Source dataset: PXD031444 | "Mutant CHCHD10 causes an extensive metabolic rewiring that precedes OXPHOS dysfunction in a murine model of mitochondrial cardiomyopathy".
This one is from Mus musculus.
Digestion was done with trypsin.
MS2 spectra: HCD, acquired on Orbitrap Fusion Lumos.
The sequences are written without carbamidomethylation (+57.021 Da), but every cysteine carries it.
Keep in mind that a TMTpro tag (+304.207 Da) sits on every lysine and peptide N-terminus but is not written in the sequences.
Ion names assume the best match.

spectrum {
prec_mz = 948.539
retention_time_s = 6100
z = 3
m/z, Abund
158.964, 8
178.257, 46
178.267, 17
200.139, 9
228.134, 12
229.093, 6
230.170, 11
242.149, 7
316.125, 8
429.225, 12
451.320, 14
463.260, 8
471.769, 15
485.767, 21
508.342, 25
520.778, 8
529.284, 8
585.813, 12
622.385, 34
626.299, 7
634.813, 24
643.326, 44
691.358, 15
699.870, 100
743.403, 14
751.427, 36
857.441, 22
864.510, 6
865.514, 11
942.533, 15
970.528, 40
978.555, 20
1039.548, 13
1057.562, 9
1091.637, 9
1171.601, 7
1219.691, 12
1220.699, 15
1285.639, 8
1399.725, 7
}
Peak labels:
y_1 +K	451.320
y_2 +G	508.342
y_3 +N	622.385
y_4 +E	751.427
y_5 +I	864.510
y_6 +N	978.555
y_7 +I	1091.637
y_9 +GA	1219.691
b_4	743.403
b_5 +N	857.441
b_5^2+	429.225
b_6 +I	970.528
b_6^2+	485.767
b_7 +S	1057.562
b_7^2+	529.284
b_8 +N	1171.601
b_9 +N	1285.639
b_9^2+	643.326
b_10^2+ +L	699.870
b_7-H2O	1039.548
b_9-NH3^2+	634.813
b_10-NH3^2+	691.358
p-H2O^3+	942.533
int. NI-CO	200.139
int. NI	228.134
int. NN	229.093
int. IGA	242.149
int. SNN	316.125
y_9 13C	1220.699
Putative IDs:
#1 GH(ox)LDNISNNLLIGAINIENGK | 70%
Precursor neutral mass: 2842.595 Da